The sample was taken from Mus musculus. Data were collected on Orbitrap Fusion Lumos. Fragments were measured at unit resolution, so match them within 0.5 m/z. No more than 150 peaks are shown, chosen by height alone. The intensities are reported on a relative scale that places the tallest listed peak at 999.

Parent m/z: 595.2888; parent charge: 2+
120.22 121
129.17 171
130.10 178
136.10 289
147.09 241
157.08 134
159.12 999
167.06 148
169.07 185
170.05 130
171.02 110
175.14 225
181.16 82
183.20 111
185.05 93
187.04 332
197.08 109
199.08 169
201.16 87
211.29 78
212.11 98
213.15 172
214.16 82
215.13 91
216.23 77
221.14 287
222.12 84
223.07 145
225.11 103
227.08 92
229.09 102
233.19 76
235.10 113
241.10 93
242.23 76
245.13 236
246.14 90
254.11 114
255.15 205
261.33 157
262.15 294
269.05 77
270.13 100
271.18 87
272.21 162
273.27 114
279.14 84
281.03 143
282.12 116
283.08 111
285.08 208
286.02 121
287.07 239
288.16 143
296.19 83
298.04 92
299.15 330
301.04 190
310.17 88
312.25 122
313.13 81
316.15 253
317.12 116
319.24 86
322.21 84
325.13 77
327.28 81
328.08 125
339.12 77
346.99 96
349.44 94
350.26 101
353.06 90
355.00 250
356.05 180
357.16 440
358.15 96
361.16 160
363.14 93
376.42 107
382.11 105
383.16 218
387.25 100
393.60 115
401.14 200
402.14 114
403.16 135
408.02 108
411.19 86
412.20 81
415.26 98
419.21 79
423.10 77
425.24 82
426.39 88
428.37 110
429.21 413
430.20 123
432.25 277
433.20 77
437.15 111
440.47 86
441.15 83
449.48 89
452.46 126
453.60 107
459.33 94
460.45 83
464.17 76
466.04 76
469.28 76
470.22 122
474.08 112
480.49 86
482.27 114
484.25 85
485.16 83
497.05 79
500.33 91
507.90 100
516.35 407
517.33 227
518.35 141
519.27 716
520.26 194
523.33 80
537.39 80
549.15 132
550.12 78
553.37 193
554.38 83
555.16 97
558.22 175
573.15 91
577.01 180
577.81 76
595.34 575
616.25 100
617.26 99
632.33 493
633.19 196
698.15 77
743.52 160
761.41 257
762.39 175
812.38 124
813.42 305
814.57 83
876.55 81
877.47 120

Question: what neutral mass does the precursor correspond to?
Mass (neutral) 1188.563 Da, computed as (m/z − 1.00728) × 2.

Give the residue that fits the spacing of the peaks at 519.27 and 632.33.
The separation is 113.06, consistent with leucine or isoleucine (L/I) at residue mass 113.08.

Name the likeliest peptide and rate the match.
[Ammonia-loss]-QMWELSAVSR, 99%

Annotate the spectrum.
157.08: y1-H2O, 159.12: Imm-W, 175.14: y1, 262.15: y2, 361.16: y3, 401.14: a3, 411.19: b3-H2O, 429.21: b3, 430.20: b3 iso1, 432.25: y4, 433.20: y4 iso1, 519.27: y5, 520.26: y5 iso1, 558.22: b4, 632.33: y6, 633.19: y6 iso1, 761.41: y7

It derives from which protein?
Annexin A6 (Anxa6, P14824), residues 341 to 350.

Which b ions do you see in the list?
b3 and b4.